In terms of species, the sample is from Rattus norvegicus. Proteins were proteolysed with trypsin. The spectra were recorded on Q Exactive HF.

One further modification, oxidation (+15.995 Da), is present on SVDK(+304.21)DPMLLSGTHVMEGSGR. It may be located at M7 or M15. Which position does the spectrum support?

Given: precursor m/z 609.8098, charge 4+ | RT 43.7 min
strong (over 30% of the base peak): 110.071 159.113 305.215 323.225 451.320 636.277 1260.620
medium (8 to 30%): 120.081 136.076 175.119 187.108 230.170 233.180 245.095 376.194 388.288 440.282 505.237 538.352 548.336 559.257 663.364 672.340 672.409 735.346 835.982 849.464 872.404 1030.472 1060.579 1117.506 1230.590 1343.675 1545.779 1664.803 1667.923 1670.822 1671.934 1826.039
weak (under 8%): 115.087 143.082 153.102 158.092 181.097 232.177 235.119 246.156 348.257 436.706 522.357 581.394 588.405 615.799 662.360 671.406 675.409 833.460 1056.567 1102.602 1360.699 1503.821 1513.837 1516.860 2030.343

The modified site is M7, giving SVDK(+304.21)DPM(+15.99)LLSGTHVMEGSGR. Compatible with y6 at 636.277, y7 at 735.346 and y11 at 1117.506: M7. Not compatible: M15.

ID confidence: fairly confident
Close rivals: SVDK(+304.21)DP(+15.99)MLLSGTHVMEGSGR - doubtful
Labelled peaks under the best match: y1 175.119, y4 376.194, y5 505.237, y6 636.277, y7 735.346, y8 872.404, y8 2+ 436.706, y10 1030.472, y11 1117.506, y11 2+ 559.257, y12 1230.590, y12 2+ 615.799, y13 1343.675, y13 2+ 672.340, b2 187.108, b5 849.464, y1-NH3 158.092, a2 159.113, int. DK(+304.21)D 663.364, H immonium 110.071, whole tag 305.215